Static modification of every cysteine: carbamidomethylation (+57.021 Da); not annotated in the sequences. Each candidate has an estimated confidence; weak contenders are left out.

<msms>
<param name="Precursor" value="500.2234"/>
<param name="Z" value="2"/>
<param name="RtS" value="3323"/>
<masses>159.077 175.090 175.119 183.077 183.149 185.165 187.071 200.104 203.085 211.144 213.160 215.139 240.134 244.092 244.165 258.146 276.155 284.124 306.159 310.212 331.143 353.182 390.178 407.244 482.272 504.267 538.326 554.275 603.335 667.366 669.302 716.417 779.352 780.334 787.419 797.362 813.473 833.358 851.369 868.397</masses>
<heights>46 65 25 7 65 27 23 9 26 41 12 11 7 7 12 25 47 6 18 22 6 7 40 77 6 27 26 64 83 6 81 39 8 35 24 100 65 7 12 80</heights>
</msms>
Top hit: MAQDFTMR
Confidence in the match: very strong, 99%
Modified residues: none | Elemental formula: C41H66N12O13S2 | Monoisotopic mass: 998.4314 Da | Precursor error: +0.9 ppm | Matched intensity: 44% | Bond coverage: 6 of 7 | Protein: Type 2 topoisomerase subunit A (gyrA, O67108) | Observed mass: 998.432 Da | Order not fixed by the main ion series: F5-T6
Annotation: {"175.090": "a2", "175.119": "y1", "200.104": "internal AQ", "203.085": "b2", "244.092": "internal QD", "306.159": "y2", "331.143": "b3", "390.178": "y3-NH3", "554.275": "y4", "669.302": "y5", "779.352": "y6-H2O", "780.334": "y6-NH3", "797.362": "y6", "851.369": "y7-NH3", "868.397": "y7"}
Probably mixed in: GEPIVLDEK [z=2] - b2 187.071, y2 276.155, b3 284.124, y4 504.267, y5 603.335, y6 716.417, y7 813.473

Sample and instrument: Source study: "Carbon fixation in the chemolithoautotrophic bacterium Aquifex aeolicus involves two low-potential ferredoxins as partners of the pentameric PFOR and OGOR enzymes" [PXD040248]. Species: Aquifex aeolicus. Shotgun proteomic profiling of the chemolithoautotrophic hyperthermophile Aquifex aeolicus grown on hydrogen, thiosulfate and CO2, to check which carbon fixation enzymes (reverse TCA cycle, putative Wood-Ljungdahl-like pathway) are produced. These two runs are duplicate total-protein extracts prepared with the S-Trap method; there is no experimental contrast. Sample details: strain: VF5; material: cells; medium: SME mineral medium with thiosulfate under H2/CO2; time: late exponential phase; extract: total protein extract (5% SDS), S-Trap digestion. Digest: trypsin. MS instrument: Q Exactive | fragmentation: HCD.